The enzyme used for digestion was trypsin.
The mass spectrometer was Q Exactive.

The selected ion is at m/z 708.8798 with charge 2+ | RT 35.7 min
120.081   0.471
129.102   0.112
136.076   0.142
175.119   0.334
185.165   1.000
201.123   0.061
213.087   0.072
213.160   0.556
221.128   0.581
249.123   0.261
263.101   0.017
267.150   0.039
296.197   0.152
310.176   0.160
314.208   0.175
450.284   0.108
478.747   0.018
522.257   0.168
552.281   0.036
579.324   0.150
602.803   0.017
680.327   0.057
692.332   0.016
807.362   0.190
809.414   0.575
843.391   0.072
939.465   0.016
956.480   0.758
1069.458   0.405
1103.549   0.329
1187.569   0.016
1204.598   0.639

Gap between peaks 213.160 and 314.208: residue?
Peak-to-peak difference 101.048; matches threonine (T), residue mass 101.048.

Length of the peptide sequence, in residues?
Residue count: 11.

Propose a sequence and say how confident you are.
- LVTFFTEEFKR (confident, 99%)

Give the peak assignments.
- a(2), 185.165
- y(7), 956.480
- y(9), 1204.598
- int(TF-CO), 221.128
- y(6), 809.414
- b(2), 213.160
- immonium F, 120.081
- y(1), 175.119
- y(8), 1103.549
- int(TF), 249.123
- b(3), 314.208
- b(3)-H2O, 296.197
- y(4), 579.324
- y(3), 450.284
- int(VT), 201.123
- y(8)²⁺, 552.281
- y(7)²⁺, 478.747
- y(9)²⁺, 602.803
- y(9)-NH3, 1187.569
Apparently also in the isolation window: GREYSVDFDIVYGTPDYK (3+, m/z 708.67): y(2) 310.176, y(4) 522.257, y(6) 680.327, b(6) 692.332, b(7) 807.362, y(7) 843.391, b(9) 1069.458